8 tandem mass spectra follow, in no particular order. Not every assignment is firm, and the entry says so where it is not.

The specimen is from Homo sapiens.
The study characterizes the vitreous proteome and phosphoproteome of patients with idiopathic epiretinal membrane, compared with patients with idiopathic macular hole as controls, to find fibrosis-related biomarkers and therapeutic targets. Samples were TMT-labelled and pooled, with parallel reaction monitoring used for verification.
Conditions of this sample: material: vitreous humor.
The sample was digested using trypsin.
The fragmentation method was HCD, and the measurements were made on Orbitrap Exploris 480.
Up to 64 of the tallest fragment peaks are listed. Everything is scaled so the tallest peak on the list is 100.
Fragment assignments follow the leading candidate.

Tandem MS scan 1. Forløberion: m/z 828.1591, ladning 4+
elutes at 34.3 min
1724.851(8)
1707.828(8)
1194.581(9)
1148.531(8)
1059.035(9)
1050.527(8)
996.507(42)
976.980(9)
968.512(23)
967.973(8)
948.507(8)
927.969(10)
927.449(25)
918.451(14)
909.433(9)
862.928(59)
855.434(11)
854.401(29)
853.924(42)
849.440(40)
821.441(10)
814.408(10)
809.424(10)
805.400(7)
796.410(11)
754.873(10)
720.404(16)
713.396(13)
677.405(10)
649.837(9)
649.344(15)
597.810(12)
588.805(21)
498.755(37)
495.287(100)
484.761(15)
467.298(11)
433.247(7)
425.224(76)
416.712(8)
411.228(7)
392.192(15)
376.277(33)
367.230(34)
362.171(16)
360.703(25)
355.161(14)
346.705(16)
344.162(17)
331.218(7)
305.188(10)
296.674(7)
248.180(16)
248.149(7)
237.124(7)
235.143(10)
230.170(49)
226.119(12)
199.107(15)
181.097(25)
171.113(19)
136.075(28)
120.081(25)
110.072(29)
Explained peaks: none made
Best hit: unassigned

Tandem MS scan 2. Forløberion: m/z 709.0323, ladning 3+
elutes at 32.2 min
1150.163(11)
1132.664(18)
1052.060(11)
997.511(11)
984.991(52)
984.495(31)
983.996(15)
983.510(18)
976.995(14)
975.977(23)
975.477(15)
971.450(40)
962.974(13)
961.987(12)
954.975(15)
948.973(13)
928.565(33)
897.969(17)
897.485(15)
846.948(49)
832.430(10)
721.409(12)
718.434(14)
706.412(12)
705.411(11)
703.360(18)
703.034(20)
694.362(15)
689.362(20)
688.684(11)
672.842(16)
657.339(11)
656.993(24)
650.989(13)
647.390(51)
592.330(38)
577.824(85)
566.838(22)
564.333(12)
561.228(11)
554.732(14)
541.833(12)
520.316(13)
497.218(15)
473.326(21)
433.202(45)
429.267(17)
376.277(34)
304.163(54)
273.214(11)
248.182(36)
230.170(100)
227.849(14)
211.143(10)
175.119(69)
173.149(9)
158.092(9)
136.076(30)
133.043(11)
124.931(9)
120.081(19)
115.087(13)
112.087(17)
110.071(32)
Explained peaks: none made
Best hit: unassigned

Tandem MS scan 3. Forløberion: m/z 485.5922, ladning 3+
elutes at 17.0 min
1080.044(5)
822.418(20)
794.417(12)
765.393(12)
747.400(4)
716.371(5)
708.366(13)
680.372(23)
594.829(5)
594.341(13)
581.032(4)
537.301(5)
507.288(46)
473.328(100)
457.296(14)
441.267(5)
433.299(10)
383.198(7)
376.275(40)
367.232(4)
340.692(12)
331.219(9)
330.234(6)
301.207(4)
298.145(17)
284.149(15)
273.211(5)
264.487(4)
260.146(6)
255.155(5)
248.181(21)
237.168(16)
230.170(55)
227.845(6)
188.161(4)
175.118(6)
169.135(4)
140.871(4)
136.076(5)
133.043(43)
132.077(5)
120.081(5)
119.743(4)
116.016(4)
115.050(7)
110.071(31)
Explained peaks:
ion	m/z
Imm-H	110.071
internal GG	115.050
Imm-C(cam)	133.043
cleaved tag	230.170
y2^2+	237.168
b3^2+	298.145
b1	367.232
y1	376.275
b5^2+	383.198
y2	473.328
a4	680.372
b4	708.366
y5	747.400
b5	765.393
a6	794.417
b6	822.418
Best hit: (tmt)-HN(-nh3)MLGGC(cam)PK(tmt)
Confidence: fair, 70%

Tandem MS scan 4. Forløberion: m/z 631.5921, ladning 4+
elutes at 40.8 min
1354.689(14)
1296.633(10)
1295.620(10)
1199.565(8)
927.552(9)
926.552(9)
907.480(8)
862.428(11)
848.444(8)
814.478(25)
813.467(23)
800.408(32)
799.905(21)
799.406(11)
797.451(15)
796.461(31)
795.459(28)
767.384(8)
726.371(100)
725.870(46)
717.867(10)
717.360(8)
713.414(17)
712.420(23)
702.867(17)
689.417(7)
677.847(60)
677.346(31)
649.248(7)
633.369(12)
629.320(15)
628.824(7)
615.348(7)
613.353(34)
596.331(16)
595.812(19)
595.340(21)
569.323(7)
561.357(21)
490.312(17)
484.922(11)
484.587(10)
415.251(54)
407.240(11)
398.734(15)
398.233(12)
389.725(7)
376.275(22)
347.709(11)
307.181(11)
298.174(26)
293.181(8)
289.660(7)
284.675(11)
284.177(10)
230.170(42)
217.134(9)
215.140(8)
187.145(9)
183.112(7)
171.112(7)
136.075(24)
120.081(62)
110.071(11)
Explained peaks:
ion	m/z
Imm-F	120.081
cleaved tag	230.170
y1	376.275
b2	415.251
y3	561.357
b4-H2O	595.340
b4-NH3	596.331
b4	613.353
y9^2+	628.824
internal PPSSE(na)E	649.248
y10^2+	677.346
y4	689.417
b5	712.420
y11-NH3^2+	717.360
y11-NH3^2+ isotope	717.867
y11^2+	725.870
b6-H2O	795.459
y12^2+	799.406
y12^2+ isotope	799.905
y12^2+ 2nd isotope	800.408
b6	813.467
b7	926.552
b7 isotope	927.552
Best hit: (tmt)-ANPTVTLFPPSSEELQANK(tmt), carrying a sodium ion in place of a proton (+21.982 Da) at an undetermined site
Confidence: good, 90%

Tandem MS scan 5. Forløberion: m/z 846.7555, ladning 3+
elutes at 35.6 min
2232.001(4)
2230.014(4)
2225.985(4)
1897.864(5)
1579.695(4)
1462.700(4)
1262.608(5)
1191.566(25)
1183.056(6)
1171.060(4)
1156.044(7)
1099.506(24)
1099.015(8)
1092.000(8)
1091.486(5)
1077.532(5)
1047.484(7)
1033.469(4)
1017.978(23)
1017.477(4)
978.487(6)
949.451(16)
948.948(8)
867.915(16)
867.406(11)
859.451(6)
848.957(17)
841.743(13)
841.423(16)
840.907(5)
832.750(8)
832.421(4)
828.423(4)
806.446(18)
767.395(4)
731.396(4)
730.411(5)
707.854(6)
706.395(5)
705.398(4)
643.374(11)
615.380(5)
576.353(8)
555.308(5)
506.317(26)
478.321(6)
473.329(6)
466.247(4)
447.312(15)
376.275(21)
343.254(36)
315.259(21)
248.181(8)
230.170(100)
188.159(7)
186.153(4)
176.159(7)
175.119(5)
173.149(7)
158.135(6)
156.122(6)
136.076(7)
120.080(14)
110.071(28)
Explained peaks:
ion	m/z
Imm-H	110.071
Imm-F	120.080
Imm-Y	136.076
cleaved tag	230.170
a1	315.259
b1	343.254
y1	376.275
y2	447.312
a2	478.321
b2	506.317
y3	576.353
a3	615.380
b3	643.374
y4	705.398
b4	730.411
y5	806.446
b5	859.451
Best hit: (tmt)-LYHSEAFTVNFGDTEEAK(tmt) + a sodium ion in place of a proton (+21.982 Da) (site open)
Confidence: good, 90%
Taxon: Homo sapiens

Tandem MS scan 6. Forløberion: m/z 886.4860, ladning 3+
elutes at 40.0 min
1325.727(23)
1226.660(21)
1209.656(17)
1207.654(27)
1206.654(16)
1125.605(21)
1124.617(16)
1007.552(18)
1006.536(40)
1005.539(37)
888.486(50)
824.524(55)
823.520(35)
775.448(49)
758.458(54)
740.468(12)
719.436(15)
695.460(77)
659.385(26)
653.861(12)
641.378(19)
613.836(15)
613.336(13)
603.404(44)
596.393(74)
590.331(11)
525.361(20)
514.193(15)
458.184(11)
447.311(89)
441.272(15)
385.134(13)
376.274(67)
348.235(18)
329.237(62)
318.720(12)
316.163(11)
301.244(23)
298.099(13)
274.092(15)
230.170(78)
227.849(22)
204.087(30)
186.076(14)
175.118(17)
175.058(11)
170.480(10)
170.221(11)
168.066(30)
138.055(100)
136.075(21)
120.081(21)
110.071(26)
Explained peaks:
ion	m/z
cleaved tag	230.170
a1	301.244
b1	329.237
y1	376.274
y2	447.311
b3	525.361
b4	596.393
y4	603.404
b5	695.460
y6	775.448
b6	823.520
y8	1005.539
y8 isotope	1006.536
b9	1124.617
b10-H2O	1207.654
Best hit: (tmt)-VPVAVQGEDTVQSLTQ(deam)GDGVAK(tmt)
Confidence: good, 95%
Modifications: a TMT 6/10/11-plex tag on the N-terminus, deamidation on Q16 and a TMT 6/10/11-plex tag on K22
Calculated mass: 2656.4325 Da
Bond coverage: 11 of 21
Taxon: Homo sapiens

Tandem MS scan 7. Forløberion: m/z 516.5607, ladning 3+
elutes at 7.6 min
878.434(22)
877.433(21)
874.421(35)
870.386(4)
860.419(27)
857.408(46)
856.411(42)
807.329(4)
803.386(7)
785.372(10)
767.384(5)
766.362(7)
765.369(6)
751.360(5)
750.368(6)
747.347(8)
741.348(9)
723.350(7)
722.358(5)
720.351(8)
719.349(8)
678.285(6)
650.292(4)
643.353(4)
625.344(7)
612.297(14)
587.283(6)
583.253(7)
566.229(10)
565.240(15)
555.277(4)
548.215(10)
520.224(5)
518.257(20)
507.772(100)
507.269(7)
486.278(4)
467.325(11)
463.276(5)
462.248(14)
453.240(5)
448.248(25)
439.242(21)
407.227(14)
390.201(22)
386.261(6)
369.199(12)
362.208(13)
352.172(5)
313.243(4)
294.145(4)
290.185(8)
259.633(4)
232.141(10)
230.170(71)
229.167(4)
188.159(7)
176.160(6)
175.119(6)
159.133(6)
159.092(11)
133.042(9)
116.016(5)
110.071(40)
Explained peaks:
ion	m/z
Imm-H	110.071
Imm-C(cam)	133.042
Imm-W	159.092
y1	175.119
cleaved tag	230.170
y2	232.141
y3-NH3	352.172
a1	362.208
y3	369.199
b1	390.201
b2	518.257
y4	555.277
y5	612.297
a3	650.292
b3	678.285
y6	741.348
b4	807.329
y7	870.386
Best hit: (tmt)-C(cam)QC(cam)Q(deam)EGWHGR
Confidence: firm, 99%
Modifications: a TMT 6/10/11-plex tag on the N-terminus, carbamidomethylation on C1, carbamidomethylation on C3 and deamidation on Q4
Calculated mass: 1546.6608 Da
Bond coverage: 9 of 9
Taxon: Homo sapiens

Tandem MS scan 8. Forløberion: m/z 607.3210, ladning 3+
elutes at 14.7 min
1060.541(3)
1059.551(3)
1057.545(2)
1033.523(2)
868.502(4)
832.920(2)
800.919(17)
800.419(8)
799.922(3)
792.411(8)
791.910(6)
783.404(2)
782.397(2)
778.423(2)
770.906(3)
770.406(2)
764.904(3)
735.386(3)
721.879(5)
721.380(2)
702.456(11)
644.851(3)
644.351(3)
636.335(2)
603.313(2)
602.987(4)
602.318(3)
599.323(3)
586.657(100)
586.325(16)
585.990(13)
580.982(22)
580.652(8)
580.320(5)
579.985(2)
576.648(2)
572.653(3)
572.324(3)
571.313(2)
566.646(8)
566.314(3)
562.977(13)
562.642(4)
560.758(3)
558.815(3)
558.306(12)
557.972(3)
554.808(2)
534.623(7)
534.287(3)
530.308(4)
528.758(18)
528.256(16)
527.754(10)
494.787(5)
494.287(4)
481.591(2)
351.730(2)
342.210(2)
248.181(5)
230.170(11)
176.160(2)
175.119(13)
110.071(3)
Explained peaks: none made
Best hit: no confident match